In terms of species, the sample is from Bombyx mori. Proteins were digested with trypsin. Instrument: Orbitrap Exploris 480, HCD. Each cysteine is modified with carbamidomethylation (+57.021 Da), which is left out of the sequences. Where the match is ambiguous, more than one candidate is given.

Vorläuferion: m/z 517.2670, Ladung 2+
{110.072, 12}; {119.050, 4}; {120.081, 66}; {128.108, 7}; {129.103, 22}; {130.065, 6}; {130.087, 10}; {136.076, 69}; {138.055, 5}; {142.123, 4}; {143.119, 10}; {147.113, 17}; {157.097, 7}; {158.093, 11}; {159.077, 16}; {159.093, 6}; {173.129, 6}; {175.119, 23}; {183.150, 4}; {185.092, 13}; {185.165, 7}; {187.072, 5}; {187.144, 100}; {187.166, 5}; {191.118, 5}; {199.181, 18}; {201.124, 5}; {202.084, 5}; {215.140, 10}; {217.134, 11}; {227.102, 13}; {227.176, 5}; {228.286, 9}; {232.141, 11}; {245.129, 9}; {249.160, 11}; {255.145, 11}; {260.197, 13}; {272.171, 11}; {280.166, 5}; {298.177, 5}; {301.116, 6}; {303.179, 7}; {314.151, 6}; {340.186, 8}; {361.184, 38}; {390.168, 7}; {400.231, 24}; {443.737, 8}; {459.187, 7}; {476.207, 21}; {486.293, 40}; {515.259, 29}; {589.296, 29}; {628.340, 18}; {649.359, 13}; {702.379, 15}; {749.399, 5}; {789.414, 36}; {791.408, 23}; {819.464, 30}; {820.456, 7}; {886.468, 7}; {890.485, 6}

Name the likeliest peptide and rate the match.
FPSIIN[+0.9840]EGR - 90%

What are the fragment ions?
[(120.081, "immonium F"), (158.093, "y1-NH3"), (175.119, "y1"), (217.134, "a2"), (232.141, "y2"), (245.129, "b2"), (280.166, "internal PSI-H2O"), (298.177, "internal PSI"), (314.151, "b3-H2O"), (361.184, "y3"), (443.737, "y8^2"), (459.187, "y4-NH3"), (476.207, "y4"), (589.296, "y5"), (702.379, "y6"), (789.414, "y7"), (886.468, "y8")]

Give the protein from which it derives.
Heat shock protein 25.4 (100141506, B0ZT34), residues 70 to 78.

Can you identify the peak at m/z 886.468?
The peak at m/z 886.468 belongs to y8, i.e. the last 8 residues (PSIINEGR), charge 1+.

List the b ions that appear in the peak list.
b2.

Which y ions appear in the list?
y1, y2, y3, y4, y5, y6, y7 and y8.